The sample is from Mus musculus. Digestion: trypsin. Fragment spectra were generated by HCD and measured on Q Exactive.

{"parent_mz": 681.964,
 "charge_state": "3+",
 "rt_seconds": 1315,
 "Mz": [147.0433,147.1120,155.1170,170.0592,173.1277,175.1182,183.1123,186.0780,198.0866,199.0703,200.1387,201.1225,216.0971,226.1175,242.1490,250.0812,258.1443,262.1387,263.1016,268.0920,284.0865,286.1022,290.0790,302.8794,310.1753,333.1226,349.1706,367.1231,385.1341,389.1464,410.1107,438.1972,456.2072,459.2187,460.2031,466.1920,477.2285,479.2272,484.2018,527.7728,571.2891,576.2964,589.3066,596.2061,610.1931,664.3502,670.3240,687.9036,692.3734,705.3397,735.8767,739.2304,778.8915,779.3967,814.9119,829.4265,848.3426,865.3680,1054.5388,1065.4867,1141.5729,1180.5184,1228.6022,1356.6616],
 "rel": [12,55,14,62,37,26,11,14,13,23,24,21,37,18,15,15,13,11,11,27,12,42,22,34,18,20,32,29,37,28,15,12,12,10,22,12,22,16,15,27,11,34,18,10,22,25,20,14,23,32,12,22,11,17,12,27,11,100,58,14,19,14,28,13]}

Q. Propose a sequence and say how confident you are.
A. EGDTVSQFDSIC(+57.02)EVQSDK (confident, 99%)

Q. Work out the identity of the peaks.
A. 147.1120 [y1], 262.1387 [y2], 284.0865 [b3-H2O], 349.1706 [y3], 385.1341 [b4-H2O], 389.1464 [internal-C(+57.02)EV], 459.2187 [y4-H2O], 460.2031 [y4-NH3], 477.2285 [y4], 484.2018 [b5-H2O], 576.2964 [y5], 705.3397 [y6], 848.3426 [y7-NH3], 865.3680 [y7], 1065.4867 [y9], 1180.5184 [y10]

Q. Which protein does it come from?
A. Lipoamide acyltransferase component of branched-chain alpha-keto acid dehydrogenase complex, mitochondrial (Dbt, P53395), residues 88 to 105.

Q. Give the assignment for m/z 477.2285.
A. m/z 477.2285: y4, the last 4 residues (QSDK), charge 1+.

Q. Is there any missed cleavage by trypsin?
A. Missed cleavages: none.

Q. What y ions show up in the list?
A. y1, y2, y3, y4, y5, y6, y7, y9 and y10.